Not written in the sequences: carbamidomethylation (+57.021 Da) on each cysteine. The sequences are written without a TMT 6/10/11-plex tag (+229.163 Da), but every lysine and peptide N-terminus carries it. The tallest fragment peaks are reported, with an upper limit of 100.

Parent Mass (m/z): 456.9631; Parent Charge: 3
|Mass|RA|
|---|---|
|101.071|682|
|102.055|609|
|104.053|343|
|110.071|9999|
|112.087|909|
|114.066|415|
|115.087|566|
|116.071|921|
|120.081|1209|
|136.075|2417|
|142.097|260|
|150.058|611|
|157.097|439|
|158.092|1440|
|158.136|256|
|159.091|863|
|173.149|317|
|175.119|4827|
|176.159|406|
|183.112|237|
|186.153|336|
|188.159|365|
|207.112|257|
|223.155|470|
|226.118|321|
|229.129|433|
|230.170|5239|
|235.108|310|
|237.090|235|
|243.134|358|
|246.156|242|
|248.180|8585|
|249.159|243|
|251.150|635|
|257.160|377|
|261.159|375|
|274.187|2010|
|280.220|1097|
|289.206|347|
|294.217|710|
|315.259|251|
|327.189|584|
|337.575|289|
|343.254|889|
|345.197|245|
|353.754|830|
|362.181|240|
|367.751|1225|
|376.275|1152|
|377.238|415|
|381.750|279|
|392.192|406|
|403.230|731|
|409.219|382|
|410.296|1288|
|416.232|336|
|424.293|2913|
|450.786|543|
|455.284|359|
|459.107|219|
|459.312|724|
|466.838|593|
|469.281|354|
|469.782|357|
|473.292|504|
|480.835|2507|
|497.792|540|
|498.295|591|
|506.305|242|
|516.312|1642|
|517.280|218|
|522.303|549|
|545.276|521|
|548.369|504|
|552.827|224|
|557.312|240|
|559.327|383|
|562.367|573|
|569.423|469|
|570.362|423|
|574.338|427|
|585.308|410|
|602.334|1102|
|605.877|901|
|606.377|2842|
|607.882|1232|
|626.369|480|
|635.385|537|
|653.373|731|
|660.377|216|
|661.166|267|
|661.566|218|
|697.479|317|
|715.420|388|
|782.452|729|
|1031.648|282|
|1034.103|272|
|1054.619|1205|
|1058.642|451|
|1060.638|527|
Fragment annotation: 112.087: imm. R-NH3, 120.081: imm. F, 136.075: imm. Y, 158.092: y1-NH3, 175.119: y1, 229.129: y2-NH3, 230.170: whole tag, 246.156: y2, 294.217: b1++, 367.751: b2++, 392.192: y3-NH3, 409.219: y3, 424.293: b3++, 480.835: b4++, 522.303: y4, 562.367: b5++, 635.385: y5, 782.452: y6
Candidate: KFLLYAR
Match confidence: 0.99
Modified residues: only the fixed ones | Elemental formula: C61[13C]8H111N13[15N]2O13 | Calculated monoisotopic mass: 1367.8695 Da | Error: -1.5 ppm | Bond coverage: 6 of 6

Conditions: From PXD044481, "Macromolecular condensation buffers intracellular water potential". This sample is of Mus musculus origin. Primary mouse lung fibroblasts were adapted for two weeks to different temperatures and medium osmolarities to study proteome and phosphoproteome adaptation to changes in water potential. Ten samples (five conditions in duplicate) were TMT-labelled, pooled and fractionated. Recorded for this sample: material: primary lung fibroblasts; tmt channels: control, hypoosmotic, hyperosmotic, low temperature, high temperature (duplicates) mixed in one run. Digest: trypsin. The fragmentation method was HCD, and the measurements were made on Q Exactive.